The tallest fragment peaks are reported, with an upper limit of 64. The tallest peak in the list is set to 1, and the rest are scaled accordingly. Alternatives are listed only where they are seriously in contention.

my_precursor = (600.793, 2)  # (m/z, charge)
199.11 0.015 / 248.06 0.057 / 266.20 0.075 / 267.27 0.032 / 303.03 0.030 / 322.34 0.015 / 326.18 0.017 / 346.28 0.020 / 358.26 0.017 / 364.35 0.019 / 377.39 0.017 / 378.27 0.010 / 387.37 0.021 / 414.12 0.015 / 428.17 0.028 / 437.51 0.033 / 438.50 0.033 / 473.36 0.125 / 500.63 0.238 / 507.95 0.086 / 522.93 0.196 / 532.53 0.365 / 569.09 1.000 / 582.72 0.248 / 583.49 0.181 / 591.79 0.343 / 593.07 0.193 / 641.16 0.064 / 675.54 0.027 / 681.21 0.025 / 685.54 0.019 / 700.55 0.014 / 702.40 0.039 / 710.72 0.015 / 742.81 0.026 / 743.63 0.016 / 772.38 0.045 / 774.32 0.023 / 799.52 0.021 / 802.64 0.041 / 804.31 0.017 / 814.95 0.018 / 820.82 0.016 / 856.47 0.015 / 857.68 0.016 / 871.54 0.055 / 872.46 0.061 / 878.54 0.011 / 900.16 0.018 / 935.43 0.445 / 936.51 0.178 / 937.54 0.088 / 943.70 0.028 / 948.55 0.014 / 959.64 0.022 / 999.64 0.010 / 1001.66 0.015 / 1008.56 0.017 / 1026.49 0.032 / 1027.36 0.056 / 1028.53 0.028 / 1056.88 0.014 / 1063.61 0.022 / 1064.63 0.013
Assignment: HKGEM(ox)ENALR
Confidence: strong, 95%
Competing matches: none found
Explained intensity: 33%
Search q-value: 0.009
From protein: A-kinase anchor protein 9 (AKAP9, Q99996)
Protein positions: 467-476
Neutral mass: 1199.571 Da
Fragment ions:
- b2-H2O+, 248.06
- b2+, 266.20
- y4+, 473.36
- y9++, 532.53
- prec-H2O++, 591.79
- y8+, 935.43
- y8+ isotope, 936.51
- b9+, 1026.49
- y9+, 1063.61
- y9+ isotope, 1064.63

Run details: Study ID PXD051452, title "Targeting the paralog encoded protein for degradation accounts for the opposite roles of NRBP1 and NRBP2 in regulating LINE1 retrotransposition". Sampled organism(s): Homo sapiens. Digested with trypsin. Low-resolution MS/MS; allow 0.5 m/z on fragment masses.